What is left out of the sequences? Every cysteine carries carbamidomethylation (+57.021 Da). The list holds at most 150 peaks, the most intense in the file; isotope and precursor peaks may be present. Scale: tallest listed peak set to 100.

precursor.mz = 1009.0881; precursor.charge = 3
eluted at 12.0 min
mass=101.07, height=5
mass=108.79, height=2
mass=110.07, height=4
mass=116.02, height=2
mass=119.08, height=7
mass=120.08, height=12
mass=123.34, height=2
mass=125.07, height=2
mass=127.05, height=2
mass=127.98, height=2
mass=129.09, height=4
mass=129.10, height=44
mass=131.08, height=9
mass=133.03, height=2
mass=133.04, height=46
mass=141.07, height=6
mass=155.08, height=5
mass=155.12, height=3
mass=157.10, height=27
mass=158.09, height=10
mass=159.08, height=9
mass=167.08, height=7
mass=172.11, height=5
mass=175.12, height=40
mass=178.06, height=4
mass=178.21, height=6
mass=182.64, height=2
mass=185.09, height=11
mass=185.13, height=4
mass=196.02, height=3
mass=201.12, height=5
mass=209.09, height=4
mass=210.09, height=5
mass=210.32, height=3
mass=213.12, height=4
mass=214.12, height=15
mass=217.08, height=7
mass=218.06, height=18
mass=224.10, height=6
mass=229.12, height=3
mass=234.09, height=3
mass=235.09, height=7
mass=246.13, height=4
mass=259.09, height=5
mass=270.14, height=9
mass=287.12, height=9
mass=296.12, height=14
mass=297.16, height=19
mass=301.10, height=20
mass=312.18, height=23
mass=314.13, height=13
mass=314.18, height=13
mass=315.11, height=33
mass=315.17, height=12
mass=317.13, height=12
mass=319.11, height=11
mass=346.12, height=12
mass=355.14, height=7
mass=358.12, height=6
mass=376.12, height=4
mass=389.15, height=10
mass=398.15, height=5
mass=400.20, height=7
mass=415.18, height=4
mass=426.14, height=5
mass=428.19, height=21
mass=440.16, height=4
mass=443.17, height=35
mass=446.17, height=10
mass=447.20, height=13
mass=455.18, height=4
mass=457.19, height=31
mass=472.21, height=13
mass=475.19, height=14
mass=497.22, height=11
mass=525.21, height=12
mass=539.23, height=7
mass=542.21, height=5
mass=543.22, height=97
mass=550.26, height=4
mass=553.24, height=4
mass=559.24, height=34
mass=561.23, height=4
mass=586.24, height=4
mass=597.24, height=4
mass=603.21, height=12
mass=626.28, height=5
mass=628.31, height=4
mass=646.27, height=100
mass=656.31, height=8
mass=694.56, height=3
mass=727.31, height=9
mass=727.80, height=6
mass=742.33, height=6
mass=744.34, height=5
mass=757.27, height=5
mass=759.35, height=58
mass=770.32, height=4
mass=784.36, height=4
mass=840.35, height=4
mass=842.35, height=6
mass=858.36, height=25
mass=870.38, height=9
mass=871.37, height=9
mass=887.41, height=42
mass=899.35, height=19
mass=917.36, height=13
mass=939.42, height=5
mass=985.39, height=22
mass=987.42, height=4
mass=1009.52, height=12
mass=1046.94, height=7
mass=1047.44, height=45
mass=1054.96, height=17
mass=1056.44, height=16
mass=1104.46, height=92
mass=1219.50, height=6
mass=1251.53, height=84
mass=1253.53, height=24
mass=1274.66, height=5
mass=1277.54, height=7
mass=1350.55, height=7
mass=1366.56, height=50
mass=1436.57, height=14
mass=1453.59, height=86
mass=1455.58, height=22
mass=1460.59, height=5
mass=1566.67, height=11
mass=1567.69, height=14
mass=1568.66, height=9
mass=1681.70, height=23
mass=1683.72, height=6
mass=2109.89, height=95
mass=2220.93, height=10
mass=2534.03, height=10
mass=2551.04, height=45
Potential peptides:
1) GVGTCPSEEPGCLDISDFGCQLSSCHR (99%)
Formula: C121H189N37O46S4 | Calculated mass: 3024.2470 Da | Precursor mass error: -1.5 ppm | Share of listed intensity explained: 72% | Backbone bonds with an ion: 19 of 26 | Measured neutral mass: 3024.242 Da | Residues whose order the peaks leave open: G1-V2, P6-E9, P10-L13
Peaks accounted for:
175.12 → y1
312.18 → y2
472.21 → y3
559.24 → y4
646.27 → y5
759.35 → y6
887.41 → y7
1047.44 → y8
1104.46 → y9
1251.53 → y10
626.28 → y10^2+
1366.56 → y11
1453.59 → y12
1566.67 → y13
1681.70 → y14
1054.96 → y18^2+
2551.04 → y22
157.10 → b2
214.12 → b3
315.17 → b4
475.19 → b5
917.36 → b9
158.09 → y1-NH3
455.18 → y3-NH3
542.21 → y4-NH3
742.33 → y6-NH3
870.38 → y7-NH3
1436.57 → y12-NH3
2220.93 → y19-NH3
2534.03 → y22-NH3
297.16 → b4-H2O
457.19 → b5-H2O
770.32 → b8-H2O
899.35 → b9-H2O
129.10 → a2
447.20 → a5
131.08 → int. GT-CO
141.07 → int. GT-H2O
155.08 → int. PG
159.08 → int. GT
167.08 → int. PS-H2O
185.09 → int. PS
201.12 → int. IS
217.08 → int. SE
218.06 → int. GC
229.12 → int. LD
259.09 → int. EE
296.12 → int. PSE-H2O
301.10 → int. GTC-H2O
314.13 → int. PSE
315.11 → int. PGC
319.11 → int. GTC
346.12 → int. SEE
389.15 → int. CLD
428.19 → int. PGCL
443.17 → int. PSEE
446.17 → int. TCPS
543.22 → int. PGCLD
656.31 → int. PGCLDI
101.07 → Q immonium
110.07 → H immonium
120.08 → F immonium
133.04 → C(cam) immonium

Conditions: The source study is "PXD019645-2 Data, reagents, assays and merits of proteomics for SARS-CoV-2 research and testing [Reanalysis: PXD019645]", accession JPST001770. Peptides were generated by digestion with trypsin. Source instrument: Orbitrap Fusion Lumos.